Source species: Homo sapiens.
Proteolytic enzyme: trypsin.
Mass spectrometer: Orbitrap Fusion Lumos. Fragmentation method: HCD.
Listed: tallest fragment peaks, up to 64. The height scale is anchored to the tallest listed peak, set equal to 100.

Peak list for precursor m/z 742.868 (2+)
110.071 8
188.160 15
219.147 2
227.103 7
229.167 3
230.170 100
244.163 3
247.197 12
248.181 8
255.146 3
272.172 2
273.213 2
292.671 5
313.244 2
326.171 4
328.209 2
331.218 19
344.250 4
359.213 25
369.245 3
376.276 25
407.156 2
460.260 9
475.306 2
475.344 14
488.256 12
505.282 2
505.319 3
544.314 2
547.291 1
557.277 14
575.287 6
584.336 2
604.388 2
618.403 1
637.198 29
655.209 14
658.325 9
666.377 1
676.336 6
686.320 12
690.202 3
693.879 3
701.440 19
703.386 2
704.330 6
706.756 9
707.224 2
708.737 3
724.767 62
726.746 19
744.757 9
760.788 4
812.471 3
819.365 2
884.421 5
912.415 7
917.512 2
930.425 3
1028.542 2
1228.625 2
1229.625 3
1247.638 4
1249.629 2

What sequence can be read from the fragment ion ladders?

From precursor m/z 742.868 and charge 2+, the neutral mass comes to 1483.721 Da.

Reading the y ions from the C-terminus, with water plus a proton (19.018) as the start:
y1 376.276: +357.258 = K(+229.16)
y2 475.344: +99.068 = V
y3 604.388: +129.044 = E
y4 701.440: +97.052 = P
From the last y ion up to MH+: 783.29 = an unread stretch

b ions in order from the N-terminus, measured from a proton (1.007):
b1 359.213: +358.206 = E with the terminal +229.16
b2 488.256: +129.043 = E

Between the cleavages of b 488.256 and y 701.440, by the precursor mass: 296.04 = an unread stretch

From these steps alone: (+229.16)-EE{296.04}PEVK(+229.16).

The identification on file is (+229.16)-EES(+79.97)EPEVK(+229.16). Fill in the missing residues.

S(+79.97)E accounts for the 296.04 gap (calc. 296.041).
Whole peptide: calculated 1483.721 Da, measured 1483.721.

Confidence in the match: very high, 99%
Ion assignments:
376.276,y1
475.344,y2
604.388,y3
701.440,y4
359.213,b1
488.256,b2
812.471,y5-H2O
1028.542,y7-H3PO4
557.277,b3-H3PO4
686.320,b4-H3PO4
912.415,b6-H3PO4
331.218,a1
460.260,a2
693.879,precursor-H3PO4^2+
326.171,int PEV
230.170,intact tag